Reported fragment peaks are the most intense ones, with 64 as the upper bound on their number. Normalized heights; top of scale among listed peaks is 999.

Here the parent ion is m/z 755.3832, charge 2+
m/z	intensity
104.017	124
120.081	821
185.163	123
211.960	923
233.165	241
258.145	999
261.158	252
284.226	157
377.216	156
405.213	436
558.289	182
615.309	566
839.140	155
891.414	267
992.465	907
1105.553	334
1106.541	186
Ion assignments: y(6) (558.289), y(7) +G (615.309), y(9) +FE (891.414), y(10) +T (992.465), y(11) +I (1105.553), b(3) +SGL (258.145), b(4) +F (405.213), a(4) (377.216), internal LF-CO (233.165), internal LF (261.158), imm F (120.081)
Sequence: SGLFITFEGPEGAGK (confidence 90%)
Modified residues: none; Monoisotopic mass: 1508.7511 Da; Error: +0.5 ppm; Intensity explained: 76%; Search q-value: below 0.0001; Protein: Thymidylate kinase (tmk, P37537); Residues: 2-16; Neutral mass: 1508.752 Da

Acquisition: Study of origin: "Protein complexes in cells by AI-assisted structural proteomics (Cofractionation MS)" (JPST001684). Sample origin: Bacillus subtilis subsp. subtilis str. 168. Recorded for this sample: strain: 168. The peptides result from digestion with trypsin. These spectra were measured on Q Exactive.